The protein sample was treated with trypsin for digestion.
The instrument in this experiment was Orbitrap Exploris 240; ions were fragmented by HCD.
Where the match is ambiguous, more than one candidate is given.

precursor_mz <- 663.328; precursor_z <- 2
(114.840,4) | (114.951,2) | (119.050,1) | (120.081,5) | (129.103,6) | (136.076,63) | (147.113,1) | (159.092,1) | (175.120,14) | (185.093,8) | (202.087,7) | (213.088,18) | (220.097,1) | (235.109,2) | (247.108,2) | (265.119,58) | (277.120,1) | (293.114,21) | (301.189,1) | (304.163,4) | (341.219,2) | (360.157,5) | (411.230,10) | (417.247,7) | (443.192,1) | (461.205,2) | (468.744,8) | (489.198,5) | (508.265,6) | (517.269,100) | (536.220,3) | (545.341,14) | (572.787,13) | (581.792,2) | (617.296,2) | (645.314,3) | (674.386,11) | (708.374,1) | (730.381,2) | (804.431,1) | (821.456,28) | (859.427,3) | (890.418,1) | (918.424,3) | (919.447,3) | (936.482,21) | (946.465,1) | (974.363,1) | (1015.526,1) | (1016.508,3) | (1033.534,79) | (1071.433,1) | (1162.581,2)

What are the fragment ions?
m/z 175.12: y1+
m/z 304.16: y2+
m/z 417.25: y3+
m/z 545.34: y4+
m/z 674.39: y5+
m/z 821.46: y6+
m/z 411.23: y6++
m/z 936.48: y7+
m/z 468.74: y7++
m/z 1033.53: y8+
m/z 517.27: y8++
m/z 1162.58: y9+
m/z 581.79: y9++
m/z 293.11: b2+
m/z 804.43: y6-NH3+
m/z 919.45: y7-NH3+
m/z 1015.53: y8-H2O+
m/z 1016.51: y8-NH3+
m/z 508.27: y8-H2O++
m/z 572.79: y9-H2O++
m/z 265.12: a2+
m/z 185.09: int. PD-CO
m/z 213.09: int. PD
m/z 277.12: int. FE
m/z 360.16: int. PDF
m/z 489.20: int. EPDF
m/z 617.30: int. PDFEK
m/z 730.38: int. PDFEKL
m/z 120.08: Imm-F
m/z 136.08: Imm-Y

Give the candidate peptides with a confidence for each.
YEPDFEKLER
How sure: confident

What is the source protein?
Chlorophyll a-b binding protein, chloroplastic (AN1_LOCUS1714, A0A654EA44), residues 214 to 223; number of other genes with the same peptide: 3.

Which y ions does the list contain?
y1, y2, y3, y4, y5, y6, y7, y8 and y9.

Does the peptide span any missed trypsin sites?
The number of missed sites is 1: after K7.

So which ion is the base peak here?
Ion y8++ is the peak at m/z 517.269: the last 8 residues (PDFEKLER), charge 2+.